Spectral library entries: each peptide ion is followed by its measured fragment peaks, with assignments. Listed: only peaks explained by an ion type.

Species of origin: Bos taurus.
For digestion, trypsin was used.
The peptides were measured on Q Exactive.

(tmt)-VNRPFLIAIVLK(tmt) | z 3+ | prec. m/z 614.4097
[120.081] 0.07 = imm(F)
[157.133] 0.11 = int IA-CO
[185.128] 0.09 = int IA
[185.164] 0.08 = int IV-CO
[213.160] 0.04 = int IV
[217.133] 0.07 = int PF-CO
[230.170] 1.00 = cleaved tag
[245.128] 0.06 = int PF
[291.681] 0.04 = b3-NH3²⁺
[298.211] 0.05 = int LIA
[300.194] 0.12 = b3²⁺
[301.244] 0.05 = a1
[329.239] 0.08 = b1
[340.209] 0.12 = b4-NH3²⁺
[358.213] 0.06 = int PFL
[376.275] 0.85 = y1
[413.742] 0.05 = b5-NH3²⁺
[422.256] 0.09 = b5²⁺
[470.282] 0.06 = b6-NH3²⁺
[478.798] 0.18 = b6²⁺
[489.359] 0.60 = y2
[535.341] 0.25 = b7²⁺
[570.858] 0.58 = b8²⁺
[582.355] 0.19 = b3-NH3
[588.428] 0.43 = y3
[627.401] 0.37 = b9²⁺
[676.936] 0.19 = b10²⁺
[701.512] 0.19 = y4
[733.480] 0.04 = b11²⁺
[772.551] 0.22 = y5
[826.477] 0.21 = b5-NH3
[885.641] 0.06 = y6
[939.560] 0.17 = b6-NH3
[1112.721] 0.05 = a8
[1123.685] 0.06 = b8-NH3
[1140.715] 0.10 = b8
[1225.803] 0.10 = y9-NH3
[1242.826] 0.04 = y9
[1253.789] 0.07 = b9
Reliability: firm

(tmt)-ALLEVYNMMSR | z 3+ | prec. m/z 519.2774
[102.055] 0.24 = imm(E)
[104.053] 0.08 = imm(M)
[112.087] 0.03 = imm(R-NH3)
[136.076] 1.00 = imm(Y)
[158.092] 0.08 = y1-NH3
[175.119] 0.17 = y1
[191.083] 0.01 = int MS-CO
[218.095] 0.05 = int NM-CO
[219.079] 0.02 = int MS
[230.170] 0.13 = cleaved tag
[235.092] 0.01 = int MM-CO
[244.142] 0.01 = y2-H2O
[245.127] 0.10 = y2-NH3
[246.090] 0.06 = int NM
[250.119] 0.01 = int YN-CO
[262.151] 0.10 = y2
[263.089] 0.01 = int MM
[273.211] 0.05 = a1
[278.113] 0.12 = int YN
[301.207] 0.23 = b1
[350.122] 0.01 = int MMS
[376.165] 0.04 = y3-NH3
[377.131] 0.02 = int NMM
[386.297] 0.06 = a2
[393.191] 0.15 = y3
[409.155] 0.04 = int YNM
[414.291] 0.43 = b2
[499.382] 0.04 = a3
[507.207] 0.01 = y4-NH3
[524.231] 0.15 = y4
[527.375] 0.36 = b3
[620.261] 0.01 = y5-H2O
[621.247] 0.07 = y5-NH3
[628.423] 0.10 = a4
[638.275] 0.29 = y5
[656.417] 0.71 = b4
[727.490] 0.03 = a5
[755.486] 0.16 = b5
[784.313] 0.06 = y6-NH3
[801.337] 0.19 = y6
[900.403] 0.05 = y7
[918.551] 0.01 = b6
Reliability: firm

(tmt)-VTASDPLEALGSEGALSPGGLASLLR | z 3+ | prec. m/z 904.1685
[102.055] 0.17 = imm(E)
[145.061] 0.05 = int GS
[155.081] 0.06 = int PG
[157.133] 0.08 = int AL-CO
[158.092] 0.04 = y1-NH3
[171.113] 0.04 = int LG
[173.092] 0.04 = int TA
[173.129] 0.04 = int LS-CO
[175.119] 0.27 = y1
[183.113] 0.04 = int LS-H2O
[183.149] 0.11 = int PL-CO
[185.092] 0.05 = int SP
[185.128] 0.06 = int AL
[187.072] 0.05 = int EG
[199.071] 0.05 = int SE-H2O
[201.087] 0.05 = int EA
[201.123] 0.09 = int LS
[211.144] 0.09 = int PL
[212.103] 0.09 = int PGG
[217.081] 0.05 = int SE
[230.170] 0.51 = cleaved tag
[242.150] 0.06 = int ALG
[243.134] 0.05 = int LE
[256.092] 0.07 = int ASD-H2O
[274.103] 0.08 = int ASD
[288.202] 0.06 = y2
[301.244] 0.04 = a1
[325.187] 0.06 = int PGGL
[329.239] 0.10 = b1
[331.123] 0.04 = int GSEG
[340.187] 0.24 = int PLE
[396.225] 0.05 = int PGGLA
[411.224] 0.03 = int PLEA
[430.287] 0.06 = b2
[442.273] 0.05 = y9²⁺
[473.329] 0.16 = a3
[488.318] 0.05 = y4
[501.323] 0.07 = b3
[559.357] 0.05 = y5
[588.355] 0.09 = b4
[685.370] 0.06 = b5-H2O
[703.382] 1.00 = b5
[786.486] 0.07 = y8
[800.434] 0.11 = b6
[866.501] 0.07 = y9-NH3
[883.536] 0.62 = y9
[913.519] 0.20 = b7
[970.567] 0.47 = y10
[1042.563] 0.22 = b8
[1083.651] 0.20 = y11
[1113.600] 0.22 = b9
[1154.693] 0.07 = y12
[1211.711] 0.21 = y13
[1226.679] 0.09 = b10
[1283.707] 0.04 = b11
[1340.743] 0.04 = y14
[1427.782] 0.05 = y15
[1484.808] 0.09 = y16
Reliability: firm

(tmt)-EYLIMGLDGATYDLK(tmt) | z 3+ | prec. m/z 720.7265
[102.055] 0.05 = imm(E)
[104.053] 0.26 = imm(M)
[136.076] 1.00 = imm(Y)
[143.118] 0.16 = int GL-CO
[155.081] 0.04 = int AT-H2O
[171.113] 0.13 = int GL
[173.056] 0.06 = int DG
[173.092] 0.05 = int AT
[189.069] 0.08 = int MG
[201.123] 0.06 = int LD-CO
[212.103] 0.09 = int GAT-H2O
[229.118] 0.04 = int LD
[230.114] 0.05 = int GAT
[230.170] 0.66 = cleaved tag
[237.123] 0.16 = int TY-CO
[244.092] 0.05 = int DGA
[265.118] 0.03 = int TY
[279.097] 0.03 = int YD
[286.139] 0.11 = int GLD
[302.151] 0.04 = int IMG
[331.220] 0.04 = a1
[359.212] 0.13 = b1
[376.275] 0.69 = y1
[380.145] 0.05 = int TYD
[417.180] 0.08 = int MGLD
[489.359] 0.54 = y2
[494.278] 0.04 = a2
[522.276] 0.25 = b2
[604.387] 0.51 = y3
[607.366] 0.07 = a3
[635.360] 0.61 = b3
[748.444] 0.66 = b4
[767.449] 0.26 = y4
[868.500] 0.20 = y5
[879.483] 0.22 = b5
[936.506] 0.38 = b6
[978.547] 0.04 = y7-H2O
[996.554] 0.04 = y7
[1049.585] 0.06 = b7
[1111.590] 0.06 = y8
[1164.614] 0.06 = b8
[1221.632] 0.04 = b9
Reliability: firm